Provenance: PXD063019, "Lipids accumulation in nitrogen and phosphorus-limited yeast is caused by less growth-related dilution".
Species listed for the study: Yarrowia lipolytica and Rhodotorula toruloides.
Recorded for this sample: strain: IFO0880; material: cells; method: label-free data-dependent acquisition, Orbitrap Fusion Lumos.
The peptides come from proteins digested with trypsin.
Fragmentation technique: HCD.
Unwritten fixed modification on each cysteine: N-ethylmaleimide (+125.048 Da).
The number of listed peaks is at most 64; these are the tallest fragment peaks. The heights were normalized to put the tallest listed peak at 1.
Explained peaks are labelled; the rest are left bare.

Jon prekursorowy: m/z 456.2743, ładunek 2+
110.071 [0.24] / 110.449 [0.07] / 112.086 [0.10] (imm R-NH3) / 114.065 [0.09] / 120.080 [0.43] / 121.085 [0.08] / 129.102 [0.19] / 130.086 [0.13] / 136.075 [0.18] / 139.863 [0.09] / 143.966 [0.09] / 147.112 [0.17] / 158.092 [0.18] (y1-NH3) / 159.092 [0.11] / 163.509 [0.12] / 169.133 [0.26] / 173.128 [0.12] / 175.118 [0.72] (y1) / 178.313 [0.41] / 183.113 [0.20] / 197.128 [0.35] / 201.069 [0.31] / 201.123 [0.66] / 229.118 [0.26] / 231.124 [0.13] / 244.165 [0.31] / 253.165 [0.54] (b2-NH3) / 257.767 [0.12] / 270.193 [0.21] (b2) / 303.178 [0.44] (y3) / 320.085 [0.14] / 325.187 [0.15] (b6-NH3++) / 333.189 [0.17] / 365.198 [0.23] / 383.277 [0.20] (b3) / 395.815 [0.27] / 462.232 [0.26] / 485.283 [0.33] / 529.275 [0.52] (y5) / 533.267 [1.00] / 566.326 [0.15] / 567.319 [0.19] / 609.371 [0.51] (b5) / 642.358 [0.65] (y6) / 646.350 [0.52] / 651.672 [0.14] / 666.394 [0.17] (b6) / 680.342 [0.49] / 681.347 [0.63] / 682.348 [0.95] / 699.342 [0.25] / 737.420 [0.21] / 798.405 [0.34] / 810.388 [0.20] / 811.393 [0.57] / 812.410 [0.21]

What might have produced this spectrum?
IRLPEGAR
Probability: 0.98

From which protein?
Dolichyl-diphosphooligosaccharide--protein glycosyltransferase subunit 1 (Rt10032_c20g6338, A0A511KPP5, Rhodotorula toruloides), residues 402 to 409 (other genes whose proteins hold it: 2).

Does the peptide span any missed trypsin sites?
The sequence shows 1: after R2.

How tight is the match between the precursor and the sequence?
The deviation from the calculated m/z of 456.2747 is -0.9 ppm.

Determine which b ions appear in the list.
b2, b3, b5 and b6.